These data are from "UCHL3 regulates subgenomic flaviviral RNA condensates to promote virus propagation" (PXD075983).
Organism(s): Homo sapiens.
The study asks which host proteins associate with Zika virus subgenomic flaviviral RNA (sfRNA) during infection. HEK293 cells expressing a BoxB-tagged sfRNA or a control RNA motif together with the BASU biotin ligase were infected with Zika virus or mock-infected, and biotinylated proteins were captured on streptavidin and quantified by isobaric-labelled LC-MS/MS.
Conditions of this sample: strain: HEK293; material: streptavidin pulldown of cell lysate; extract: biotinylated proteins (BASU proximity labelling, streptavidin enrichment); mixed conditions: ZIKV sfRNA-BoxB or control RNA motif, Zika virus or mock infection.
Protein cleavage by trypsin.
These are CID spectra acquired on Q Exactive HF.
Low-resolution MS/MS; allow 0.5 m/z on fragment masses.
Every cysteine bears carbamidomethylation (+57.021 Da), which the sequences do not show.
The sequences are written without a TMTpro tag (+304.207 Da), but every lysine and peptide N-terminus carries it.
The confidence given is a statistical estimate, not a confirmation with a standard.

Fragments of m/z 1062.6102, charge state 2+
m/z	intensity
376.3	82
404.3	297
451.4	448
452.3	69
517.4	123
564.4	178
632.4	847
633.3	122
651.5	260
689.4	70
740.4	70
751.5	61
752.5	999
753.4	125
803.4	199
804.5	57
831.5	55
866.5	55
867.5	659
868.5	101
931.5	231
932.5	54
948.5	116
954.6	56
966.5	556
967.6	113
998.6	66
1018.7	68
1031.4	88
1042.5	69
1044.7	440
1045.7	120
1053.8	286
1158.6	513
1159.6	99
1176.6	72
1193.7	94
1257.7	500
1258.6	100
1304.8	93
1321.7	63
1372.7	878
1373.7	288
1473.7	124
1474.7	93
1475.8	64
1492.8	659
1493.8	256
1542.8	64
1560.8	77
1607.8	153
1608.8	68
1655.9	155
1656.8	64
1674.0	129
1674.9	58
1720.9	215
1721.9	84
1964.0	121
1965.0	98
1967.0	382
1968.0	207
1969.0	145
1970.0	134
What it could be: {"VLN(deam)GNQQVVDTSLK": "confident, 99%"}
Formula: C80[13C]14H160N20[15N]4O30; Calculated monoisotopic mass: 2123.2083 Da; Explained intensity: 82%; Cleavages seen: 12 of 13; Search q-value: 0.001; Source protein: FMR1-interacting protein NUFIP2 (NUFIP2, Q7Z417); Taxon: Homo sapiens; Neutral mass: 2123.206 Da; Order not shown by the fragments: Q7-V8
Annotated peaks:
- a1, 376.3
- b1, 404.3
- y1, 451.4
- y1 iso1, 452.3
- b2, 517.4
- y2, 564.4
- b3, 632.4
- b3 iso1, 633.3
- y3, 651.5
- b4, 689.4
- y4, 752.5
- y4 iso1, 753.4
- b5, 803.4
- y5, 867.5
- y5 iso1, 868.5
- b6, 931.5
- b6 iso1, 932.5
- y6-H2O, 948.5
- y6, 966.5
- y6 iso1, 967.6
- b7-NH3, 1042.5
- parent-H2O²⁺, 1053.8
- b8, 1158.6
- b8 iso1, 1159.6
- y8-NH3, 1176.6
- y8, 1193.7
- b9, 1257.7
- b9 iso1, 1258.6
- y9-NH3, 1304.8
- y9, 1321.7
- b10, 1372.7
- b10 iso1, 1373.7
- b11, 1473.7
- b11 iso1, 1474.7
- y11, 1492.8
- y11 iso1, 1493.8
- b12-H2O, 1542.8
- b12, 1560.8
- y12, 1607.8
- y12 iso1, 1608.8
- b13-H2O, 1655.9
- b13, 1674.0
- b13 iso1, 1674.9
- y13, 1720.9
- y13 iso1, 1721.9